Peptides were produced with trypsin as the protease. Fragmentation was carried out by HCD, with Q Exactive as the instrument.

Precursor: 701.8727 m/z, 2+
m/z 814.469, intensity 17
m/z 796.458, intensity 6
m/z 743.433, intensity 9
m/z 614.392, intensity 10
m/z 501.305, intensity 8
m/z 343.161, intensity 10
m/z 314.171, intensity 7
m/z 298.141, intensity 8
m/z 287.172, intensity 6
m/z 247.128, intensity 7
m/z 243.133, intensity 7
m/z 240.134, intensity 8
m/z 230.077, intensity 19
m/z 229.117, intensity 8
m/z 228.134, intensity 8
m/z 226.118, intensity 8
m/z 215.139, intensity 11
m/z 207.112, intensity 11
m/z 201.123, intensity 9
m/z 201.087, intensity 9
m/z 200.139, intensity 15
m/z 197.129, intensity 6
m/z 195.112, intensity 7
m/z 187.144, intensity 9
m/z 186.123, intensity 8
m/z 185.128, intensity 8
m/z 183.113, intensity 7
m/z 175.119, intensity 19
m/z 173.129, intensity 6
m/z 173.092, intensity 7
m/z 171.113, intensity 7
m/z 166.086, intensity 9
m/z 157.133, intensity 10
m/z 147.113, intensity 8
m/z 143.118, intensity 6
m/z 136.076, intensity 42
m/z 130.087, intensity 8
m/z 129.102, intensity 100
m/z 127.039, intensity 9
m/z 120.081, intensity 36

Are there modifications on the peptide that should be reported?
No, there is none to report.

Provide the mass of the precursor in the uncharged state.
Evaluating 2 × (m/z − 1.00728) gives 1401.731 Da.

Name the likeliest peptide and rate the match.
TGKTLLEAIDNID
How sure: high, 99%
Alternative assignments: none in contention

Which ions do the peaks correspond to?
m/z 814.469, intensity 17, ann b8
m/z 796.458, intensity 6, ann b8-18
m/z 743.433, intensity 9, ann b7
m/z 614.392, intensity 10, ann b6
m/z 501.305, intensity 8, ann b5
m/z 343.161, intensity 10, ann y3-18
m/z 314.171, intensity 7, ann none
m/z 298.141, intensity 8, ann none
m/z 287.172, intensity 6, ann b3
m/z 247.128, intensity 7, ann y2
m/z 243.133, intensity 7, ann none
m/z 240.134, intensity 8, ann none
m/z 230.077, intensity 19, ann none
m/z 229.117, intensity 8, ann y2-18
m/z 228.134, intensity 8, ann none
m/z 226.118, intensity 8, ann none
m/z 215.139, intensity 11, ann none
m/z 207.112, intensity 11, ann none
m/z 201.123, intensity 9, ann none
m/z 201.087, intensity 9, ann none
m/z 200.139, intensity 15, ann none
m/z 197.129, intensity 6, ann none
m/z 195.112, intensity 7, ann none
m/z 187.144, intensity 9, ann none
m/z 186.123, intensity 8, ann none
m/z 185.128, intensity 8, ann none
m/z 183.113, intensity 7, ann none
m/z 175.119, intensity 19, ann none
m/z 173.129, intensity 6, ann none
m/z 173.092, intensity 7, ann none
m/z 171.113, intensity 7, ann none
m/z 166.086, intensity 9, ann none
m/z 157.133, intensity 10, ann none
m/z 147.113, intensity 8, ann none
m/z 143.118, intensity 6, ann none
m/z 136.076, intensity 42, ann none
m/z 130.087, intensity 8, ann none
m/z 129.102, intensity 100, ann none
m/z 127.039, intensity 9, ann none
m/z 120.081, intensity 36, ann none

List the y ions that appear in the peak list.
y2.

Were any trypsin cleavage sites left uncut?
n = 1; after K3.